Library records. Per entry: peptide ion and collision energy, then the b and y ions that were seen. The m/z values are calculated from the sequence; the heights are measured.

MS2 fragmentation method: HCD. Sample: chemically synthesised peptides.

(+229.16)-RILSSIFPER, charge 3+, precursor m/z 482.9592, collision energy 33
1061.599;2 "y9"
1046.656;8 "b7"
948.515;3 "y8"
899.588;12 "b6"
835.431;10 "y7"
786.503;6 "b5"
748.399;13 "y6"
661.367;16 "y5"
636.879;69 "b9(2+)"
612.439;1 "b3"
572.358;10 "b8(2+)"
548.283;56 "y4"
523.832;100 "b7(2+)"
450.297;53 "b6(2+)"
401.214;62 "y3"
393.755;30 "b5(2+)"
386.271;2 "b1"
350.239;9 "b4(2+)"
331.187;1 "y5(2+)"
306.723;6 "b3(2+)"
304.162;3 "y2"
274.645;10 "y4(2+)"
250.181;4 "b2(2+)"
201.111;7 "y3(2+)"
193.639;12 "b1(2+)"
175.119;97 "y1"

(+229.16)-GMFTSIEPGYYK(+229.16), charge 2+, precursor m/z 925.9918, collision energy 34
1564.792;1 "y11"
1475.708;3 "b11"
1433.751;4 "y10"
1312.645;6 "b10"
1286.683;8 "y9"
1185.635;9 "y8"
1149.581;4 "b9"
1098.603;6 "y7"
1092.560;1 "b8"
995.507;63 "b7"
985.519;20 "y6"
866.464;25 "b6"
856.477;100 "y5"
759.424;6 "y4"
753.380;29 "b5"
702.402;7 "y3"
666.348;19 "b4"
565.301;21 "b3"
539.339;22 "y2"
418.232;25 "b2"
376.276;31 "y1"
287.192;12 "b1"

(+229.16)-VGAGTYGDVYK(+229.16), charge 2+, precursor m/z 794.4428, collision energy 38
1259.647;40 "y10"
1212.610;15 "b10"
1202.625;9 "y9"
1131.588;17 "y8"
1074.567;9 "y7"
1049.547;20 "b9"
973.519;20 "y6"
950.478;100 "b8"
835.451;9 "b7"
810.456;35 "y5"
778.430;15 "b6"
753.434;12 "y4"
638.407;77 "y3"
615.366;29 "b5"
539.339;68 "y2"
514.319;26 "b4"
457.297;39 "b3"
386.260;44 "b2"
376.276;81 "y1"
329.239;63 "b1"

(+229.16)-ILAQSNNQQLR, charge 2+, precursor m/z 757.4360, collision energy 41
1226.669;2 "b9"
1171.618;41 "y10"
1098.610;5 "b8"
1058.534;32 "y9"
987.497;14 "y8"
970.552;11 "b7"
859.438;17 "y7"
856.509;13 "b6"
772.406;8 "y6"
742.466;15 "b5"
658.363;9 "y5"
655.434;42 "b4"
544.320;10 "y4"
527.375;57 "b3"
456.338;69 "b2"
416.262;9 "y3"
343.254;100 "b1"
288.203;12 "y2"
175.119;66 "y1"

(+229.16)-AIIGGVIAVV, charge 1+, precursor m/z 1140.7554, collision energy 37
1023.676;4 "b9"
924.608;24 "b8"
853.571;35 "b7"
740.487;68 "b6"
641.418;89 "b5"
584.397;28 "b4"
527.375;43 "b3"
414.291;100 "b2"
301.207;81 "b1"
217.155;1 "y2"

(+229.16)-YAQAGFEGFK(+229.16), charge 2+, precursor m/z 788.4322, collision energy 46
1053.520;2 "b8"
996.499;2 "b7"
984.535;4 "y7"
913.498;3 "y6"
867.456;4 "b6"
856.477;2 "y5"
720.388;20 "b5"
709.408;7 "y4"
663.366;16 "b4"
592.329;53 "b3"
580.366;20 "y3"
523.344;10 "y2"
464.271;62 "b2"
393.234;100 "b1"
376.276;31 "y1"

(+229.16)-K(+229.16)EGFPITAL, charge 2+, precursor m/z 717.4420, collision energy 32
1231.745;3 "b7"
1130.697;9 "b6"
1017.613;1 "b5"
920.561;25 "b4"
773.492;4 "b3"
718.413;4 "y7"
716.471;4 "b2"
661.392;9 "y6"
651.895;58 "b8(2+)"
616.376;97 "b7(2+)"
587.428;4 "b1"
565.852;100 "b6(2+)"
514.324;14 "y5"
509.310;29 "b5(2+)"
460.784;45 "b4(2+)"
304.187;8 "y3"
203.139;6 "y2"
132.102;3 "y1"

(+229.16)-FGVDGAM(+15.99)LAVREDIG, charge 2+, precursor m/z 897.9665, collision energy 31
1418.694;5 "y14"
1262.604;5 "y12"
1206.639;2 "b10"
1147.578;27 "y11"
1107.571;6 "b9"
1036.533;4 "b8"
923.449;9 "b7"
872.484;7 "y8"
860.451;20 "b14(2+)"
803.908;68 "b13(2+)"
776.414;13 "b6"
759.400;7 "y7"
746.395;5 "b12(2+)"
705.377;5 "b5"
688.362;4 "y6"
681.874;8 "b11(2+)"
648.355;100 "b4"
589.294;6 "y5"
533.328;16 "b3"
434.260;13 "b2"
377.239;26 "b1"
189.123;2 "y2"

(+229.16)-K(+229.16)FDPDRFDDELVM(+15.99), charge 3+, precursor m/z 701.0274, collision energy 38
1252.551;1 "y10"
1061.603;3 "b5"
968.514;1 "b12(2+)"
918.980;7 "b11(2+)"
862.438;24 "b10(2+)"
849.523;35 "b3"
797.917;24 "b9(2+)"
740.403;7 "b8(2+)"
734.497;1 "b2"
609.356;2 "b6(2+)"
587.428;6 "b1"
531.305;9 "b5(2+)"
425.265;100 "b3(2+)"
367.752;2 "b2(2+)"
294.218;3 "b1(2+)"
265.122;13 "y2"
166.053;50 "y1"

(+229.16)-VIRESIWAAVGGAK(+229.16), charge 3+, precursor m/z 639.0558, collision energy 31
731.461;18 "y6"
706.417;18 "b11(2+)"
677.906;55 "b10(2+)"
660.424;27 "y5"
628.372;100 "b9(2+)"
592.853;45 "b8(2+)"
561.356;91 "y4"
557.335;18 "b7(2+)"
504.334;18 "y3"
447.313;9 "y2"
376.276;18 "y1"

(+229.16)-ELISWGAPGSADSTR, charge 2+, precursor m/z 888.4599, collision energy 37
1601.801;6 "b14"
1417.707;21 "y14"
1413.721;7 "b12"
1304.623;20 "y13"
1191.539;54 "y12"
1140.625;3 "b9"
1104.507;25 "y11"
986.551;39 "b7"
918.428;40 "y10"
915.514;37 "b6"
861.406;12 "y9"
858.492;12 "b5"
790.369;39 "y8"
693.316;3 "y7"
672.413;44 "b4"
636.295;3 "y6"
585.381;60 "b3"
549.263;3 "y5"
478.226;5 "y4"
472.297;100 "b2"
363.199;95 "y3"
359.213;99 "b1"
276.167;6 "y2"
175.119;49 "y1"

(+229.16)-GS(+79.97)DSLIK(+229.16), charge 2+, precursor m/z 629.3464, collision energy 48
804.503;2 "y5"
689.476;15 "y4"
602.444;7 "y3"
569.217;4 "b3"
489.360;30 "y2"
376.276;100 "y1"
287.192;33 "b1"